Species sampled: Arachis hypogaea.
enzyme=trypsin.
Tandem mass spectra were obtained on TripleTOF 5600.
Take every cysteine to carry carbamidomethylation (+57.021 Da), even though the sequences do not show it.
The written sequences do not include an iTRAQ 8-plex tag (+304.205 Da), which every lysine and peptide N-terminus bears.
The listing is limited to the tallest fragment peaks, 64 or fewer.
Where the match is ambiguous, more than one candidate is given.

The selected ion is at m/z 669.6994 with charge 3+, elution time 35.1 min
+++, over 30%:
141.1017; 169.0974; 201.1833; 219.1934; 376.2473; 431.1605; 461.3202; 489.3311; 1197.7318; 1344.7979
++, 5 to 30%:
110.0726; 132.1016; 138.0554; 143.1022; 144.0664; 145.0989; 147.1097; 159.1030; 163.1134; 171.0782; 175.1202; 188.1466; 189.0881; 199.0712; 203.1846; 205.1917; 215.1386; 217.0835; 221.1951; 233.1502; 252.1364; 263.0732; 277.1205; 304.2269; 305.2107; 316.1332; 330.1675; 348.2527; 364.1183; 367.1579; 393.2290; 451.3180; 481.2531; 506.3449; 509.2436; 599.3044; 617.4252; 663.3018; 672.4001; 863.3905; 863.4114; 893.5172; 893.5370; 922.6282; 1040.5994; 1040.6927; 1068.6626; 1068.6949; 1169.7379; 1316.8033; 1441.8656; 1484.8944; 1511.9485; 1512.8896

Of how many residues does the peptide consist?
12 amino acid residues.

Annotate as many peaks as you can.
mz,ion
132.1016,y1
233.1502,y2
663.3018,y6
376.2473,b1
489.3311,b2
461.3202,b3++
1068.6949,b4
1197.7318,b5
1344.7979,b6
1441.8656,b7
1512.8896,b8
215.1386,y2-H2O
330.1675,y3-H2O
599.3044,y6-CH4SO
348.2527,a1
1169.7379,a5
1316.8033,a6
1484.8944,a8
316.1332,internal PAM[Oxidation]
364.1183,internal M[Oxidation]DT
431.1605,internal PAM[Oxidation]D
305.2107,cleaved tag

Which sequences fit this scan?
* AIKFEFPAM[Oxidation]DTL (99%)